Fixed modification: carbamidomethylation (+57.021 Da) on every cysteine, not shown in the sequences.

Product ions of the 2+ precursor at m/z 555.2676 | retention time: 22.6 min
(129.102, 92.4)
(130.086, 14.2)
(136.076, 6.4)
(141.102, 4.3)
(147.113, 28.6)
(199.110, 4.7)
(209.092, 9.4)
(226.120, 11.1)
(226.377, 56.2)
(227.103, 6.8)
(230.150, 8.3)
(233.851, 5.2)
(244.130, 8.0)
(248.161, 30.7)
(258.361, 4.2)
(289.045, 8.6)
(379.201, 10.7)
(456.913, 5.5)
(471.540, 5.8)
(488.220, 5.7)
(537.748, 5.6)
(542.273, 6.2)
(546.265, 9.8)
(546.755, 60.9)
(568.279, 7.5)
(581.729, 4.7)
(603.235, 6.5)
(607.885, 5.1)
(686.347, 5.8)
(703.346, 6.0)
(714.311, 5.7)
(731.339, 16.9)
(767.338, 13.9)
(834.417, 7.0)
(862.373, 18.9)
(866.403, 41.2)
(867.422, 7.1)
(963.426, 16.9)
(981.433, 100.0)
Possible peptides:
#1 KESAWEMTK, 98%
Molecular formula: C48H76N12O16S
Theoretical neutral mass: 1108.5223 Da
Mass error: -1.5 ppm
Share of listed intensity explained: 62%
Source protein: H(+)/Cl(-) exchange transporter 3 (CLCN3, P51790)
Taxon: Homo sapiens
Neutral mass: 1108.521 Da
Fragment matches: 147.113 = y1, 248.161 = y2, 379.201 = y3, 981.433 = y8, 731.339 = b6, 862.373 = b7, 963.426 = b8, 129.102 = y1-18, 130.086 = y1-17, 714.311 = b6-17, 230.150 = a2, 546.265 = precursor-18^2, 546.755 = precursor-17^2

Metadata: The sample is from Homo sapiens. Sample details: strain: HUVEC; material: endothelial cell lysate; extract: EZH2 immunoprecipitate. Proteolytic enzyme: trypsin. Precursors were fragmented using HCD; instrument: Orbitrap Exploris 240.